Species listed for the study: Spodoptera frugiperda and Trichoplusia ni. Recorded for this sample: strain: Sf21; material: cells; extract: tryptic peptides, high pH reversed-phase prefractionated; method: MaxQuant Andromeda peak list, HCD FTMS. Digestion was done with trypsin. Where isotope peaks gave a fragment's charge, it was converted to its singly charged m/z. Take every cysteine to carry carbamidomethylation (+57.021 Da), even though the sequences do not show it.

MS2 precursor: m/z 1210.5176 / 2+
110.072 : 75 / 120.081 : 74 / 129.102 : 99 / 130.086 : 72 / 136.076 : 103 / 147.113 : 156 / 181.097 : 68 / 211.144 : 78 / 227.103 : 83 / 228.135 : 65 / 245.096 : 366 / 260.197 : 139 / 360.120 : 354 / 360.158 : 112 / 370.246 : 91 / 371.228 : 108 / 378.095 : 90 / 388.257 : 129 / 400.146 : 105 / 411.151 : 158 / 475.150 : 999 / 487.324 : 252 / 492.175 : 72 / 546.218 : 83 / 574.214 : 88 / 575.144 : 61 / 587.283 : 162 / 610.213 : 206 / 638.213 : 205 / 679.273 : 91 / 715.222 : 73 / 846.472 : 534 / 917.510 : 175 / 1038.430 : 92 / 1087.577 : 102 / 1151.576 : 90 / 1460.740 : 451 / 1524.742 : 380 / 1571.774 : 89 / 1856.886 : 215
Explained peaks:
mz,ion
147.113,y1
260.197,y2
388.257,y3
487.324,y4
846.472,y7
917.510,y8
1151.576,y10
1524.742,y13
129.102,y1-H2O
130.086,y1-NH3
370.246,y3-H2O
371.228,y3-NH3
1087.577,y10-CH4SO
1460.740,y13-CH4SO
715.222,b6-H2O
360.120,internal PM[Oxidation]D
360.158,internal PFD
378.095,internal M[Oxidation]DD
475.150,internal PM[Oxidation]DD
587.283,internal PFDVQ
638.213,internal PM[Oxidation]DDY
679.273,internal PEFSM[Oxidation]A
120.081,imm. F
136.076,imm. Y
Possible sequences:
1. EEPM[Oxidation]DDYPEFSM[Oxidation]APFDVQIK 90%
Formula: C107H154N22O38S2; Monoisotopic mass: 2419.0236 Da; Explained intensity: 73%; Cleavages seen: 8 of 19; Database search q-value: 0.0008; Source protein: U1 small nuclear ribonucleoprotein 70 kDa (LOC118280838, A0A9R0DJP9); Residues: 332-351; Species: Spodoptera frugiperda; Precursor neutral mass: 2419.021 Da